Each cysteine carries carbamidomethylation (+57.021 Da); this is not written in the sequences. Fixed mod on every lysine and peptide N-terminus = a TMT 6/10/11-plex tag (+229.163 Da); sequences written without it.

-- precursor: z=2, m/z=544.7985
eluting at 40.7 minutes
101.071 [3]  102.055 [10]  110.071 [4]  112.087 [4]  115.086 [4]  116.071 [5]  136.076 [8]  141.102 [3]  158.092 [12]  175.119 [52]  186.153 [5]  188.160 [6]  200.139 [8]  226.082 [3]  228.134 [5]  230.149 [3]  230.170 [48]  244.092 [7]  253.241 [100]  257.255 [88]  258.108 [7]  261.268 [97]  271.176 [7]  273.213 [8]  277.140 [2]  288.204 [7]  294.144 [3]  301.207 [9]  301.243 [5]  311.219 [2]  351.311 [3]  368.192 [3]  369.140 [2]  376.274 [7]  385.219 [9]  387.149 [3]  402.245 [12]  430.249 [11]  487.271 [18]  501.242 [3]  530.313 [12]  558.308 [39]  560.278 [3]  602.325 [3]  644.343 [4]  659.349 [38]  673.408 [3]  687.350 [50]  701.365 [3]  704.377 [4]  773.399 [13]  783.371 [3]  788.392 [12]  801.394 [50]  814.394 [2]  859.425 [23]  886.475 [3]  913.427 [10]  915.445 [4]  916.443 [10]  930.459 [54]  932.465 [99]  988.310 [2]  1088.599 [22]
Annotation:
  175.119 y1 +R
  288.204 y2 +I
  402.245 y3 +N
  602.325 y5 +AE
  659.349 y6 +G
  788.392 y7 +E
  301.207 b1 +A
  430.249 b2 +E
  487.271 b3 +G
  558.308 b4 +A
  687.350 b5 +E
  801.394 b6 +N
  158.092 y1-NH3
  271.176 y2-NH3
  385.219 y3-NH3
  273.213 a1
  530.313 a4
  773.399 a6
  258.108 int. EGA
  387.149 int. EGAE
  102.055 E immonium
  112.087 R-NH3 immonium
  230.170 whole tag
Best candidate: AEGAENIR, probability 0.99
Monoisotopic mass: 1087.5825 Da
Bond coverage: 7 of 7
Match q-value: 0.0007
From protein: SCO-spondin (MGAL_10B040589, A0A8B6DPQ0)
Protein's organism: Mytilus galloprovincialis
Precursor neutral mass: 1087.582 Da

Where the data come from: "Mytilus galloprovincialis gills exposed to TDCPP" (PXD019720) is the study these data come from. Sample origin: Mytilus galloprovincialis. The sample: run type: fraction series; material: gills; mixed conditions: control, solvent control (acetone) and TDCPP 10 µg/L at 7 and 28 days; extract: high pH reversed-phase peptide fraction; fraction: fraction 1. The peptides result from digestion with trypsin. The experiment used LTQ Orbitrap Elite as its mass spectrometer.